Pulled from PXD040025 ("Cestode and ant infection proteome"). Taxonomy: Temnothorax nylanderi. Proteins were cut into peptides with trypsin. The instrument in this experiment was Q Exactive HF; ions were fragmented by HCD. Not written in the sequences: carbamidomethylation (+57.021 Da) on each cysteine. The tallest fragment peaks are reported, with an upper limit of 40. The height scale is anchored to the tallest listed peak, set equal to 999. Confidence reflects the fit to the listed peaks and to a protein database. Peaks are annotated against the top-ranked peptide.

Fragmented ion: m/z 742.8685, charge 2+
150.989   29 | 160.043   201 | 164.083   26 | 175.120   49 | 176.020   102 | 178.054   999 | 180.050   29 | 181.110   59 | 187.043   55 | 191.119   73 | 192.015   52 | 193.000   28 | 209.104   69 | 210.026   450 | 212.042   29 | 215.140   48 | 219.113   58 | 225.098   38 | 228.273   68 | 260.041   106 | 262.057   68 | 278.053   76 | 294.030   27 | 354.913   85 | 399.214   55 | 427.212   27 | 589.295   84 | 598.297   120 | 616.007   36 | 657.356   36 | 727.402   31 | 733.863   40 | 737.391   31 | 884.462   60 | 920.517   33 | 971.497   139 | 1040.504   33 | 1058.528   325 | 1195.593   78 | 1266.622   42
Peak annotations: {"y9": 1058.528, "y8": 971.497, "y10(2+)": 598.297, "y10-H2O(2+)": 589.295, "y10": 1195.593, "a2": 191.119, "y7": 884.462, "b2": 219.113, "a4": 399.214, "y1": 175.120, "y11": 1266.622, "p-H2O(2+)": 733.863, "y9-H2O": 1040.504, "y6": 737.391, "b4": 427.212}
First choice: AFAHSSFQYALSR
Conf.: 99%
Modifications: none | Formula: C68H97N19O19 | Precursor error: +1.1 ppm | Intensity explained: 30% | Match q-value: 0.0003 | Source protein: Isocitrate dehydrogenase [NADP] (LOC112468056, A0A6J1RJI1) | Residues: 257-269 | Observed mass: 1483.722 Da | Residues whose order the peaks leave open: A1-F2, Q8-S12